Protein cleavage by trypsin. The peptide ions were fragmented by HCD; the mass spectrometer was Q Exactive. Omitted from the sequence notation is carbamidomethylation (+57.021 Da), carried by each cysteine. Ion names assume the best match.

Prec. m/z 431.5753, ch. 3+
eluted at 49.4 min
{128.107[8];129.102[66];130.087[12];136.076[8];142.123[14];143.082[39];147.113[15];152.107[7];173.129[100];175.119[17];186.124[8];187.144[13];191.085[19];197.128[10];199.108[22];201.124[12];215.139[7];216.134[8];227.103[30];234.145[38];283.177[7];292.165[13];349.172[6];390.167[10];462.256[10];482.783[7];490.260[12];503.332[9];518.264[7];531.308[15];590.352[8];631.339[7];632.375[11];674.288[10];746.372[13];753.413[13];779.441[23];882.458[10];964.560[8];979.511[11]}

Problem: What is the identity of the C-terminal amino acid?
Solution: Lysine [K].

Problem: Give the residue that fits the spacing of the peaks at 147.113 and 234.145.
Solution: The step is 87.032; serine (S) has residue mass 87.032 and matches it.

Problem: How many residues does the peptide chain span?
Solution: Number of residues: 11.

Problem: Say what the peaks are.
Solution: 129.10 = y1-H2O, 130.09 = y1-NH3, 136.08 = imm(Y), 147.11 = y1, 187.14 = a2, 197.13 = b2-H2O, 215.14 = b2, 216.13 = y2-H2O, 234.15 = y2, 349.17 = y3, 390.17 = internal PEY, 462.26 = y4, 490.26 = y8++, 518.26 = internal PEYK, 590.35 = y5, 746.37 = internal PEYKLD, 753.41 = y6, 882.46 = y7, 979.51 = y8

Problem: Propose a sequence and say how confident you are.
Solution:
* LTVPEYKLDSK: 99%